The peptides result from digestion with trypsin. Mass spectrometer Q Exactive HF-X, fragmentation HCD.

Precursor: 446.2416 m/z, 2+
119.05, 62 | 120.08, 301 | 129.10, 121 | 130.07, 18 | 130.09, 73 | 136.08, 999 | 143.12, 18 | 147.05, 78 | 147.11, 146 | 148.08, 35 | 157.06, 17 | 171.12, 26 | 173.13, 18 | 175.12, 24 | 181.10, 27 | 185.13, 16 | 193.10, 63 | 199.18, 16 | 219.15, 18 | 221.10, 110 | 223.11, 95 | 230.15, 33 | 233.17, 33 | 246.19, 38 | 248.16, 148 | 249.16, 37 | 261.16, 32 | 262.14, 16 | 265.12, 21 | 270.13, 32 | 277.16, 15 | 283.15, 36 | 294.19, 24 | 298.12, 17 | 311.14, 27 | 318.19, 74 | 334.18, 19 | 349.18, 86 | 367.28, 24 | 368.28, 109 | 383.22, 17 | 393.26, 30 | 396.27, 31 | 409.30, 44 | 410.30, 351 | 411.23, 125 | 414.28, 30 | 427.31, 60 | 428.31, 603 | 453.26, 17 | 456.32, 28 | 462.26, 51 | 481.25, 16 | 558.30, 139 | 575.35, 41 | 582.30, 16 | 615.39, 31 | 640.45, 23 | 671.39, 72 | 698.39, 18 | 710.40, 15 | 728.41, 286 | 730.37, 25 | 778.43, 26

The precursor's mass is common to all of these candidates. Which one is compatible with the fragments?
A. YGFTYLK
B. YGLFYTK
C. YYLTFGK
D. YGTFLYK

B, i.e. YGLFYTK. Match counts for b and y ions: 4 for A, 9 for B, 2 for C and 5 for D.

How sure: confident, 99%
Explained peaks:
ion	m/z
immonium F	120.08
y1-H2O+	129.10
y1-NH3+	130.09
immonium Y	136.08
internal GL-CO	143.12
y1+	147.11
internal GL	171.12
a2+	193.10
b2+	221.10
y2-H2O+	230.15
internal LF-CO	233.17
y2+	248.16
internal LF	261.16
internal YT	265.12
internal FY-CO	283.15
internal FY	311.14
internal GLF	318.19
b3+	334.18
y3+	411.23
a4+	453.26
b4+	481.25
y4+	558.30
y5+	671.39
y6-H2O+	710.40
y6+	728.41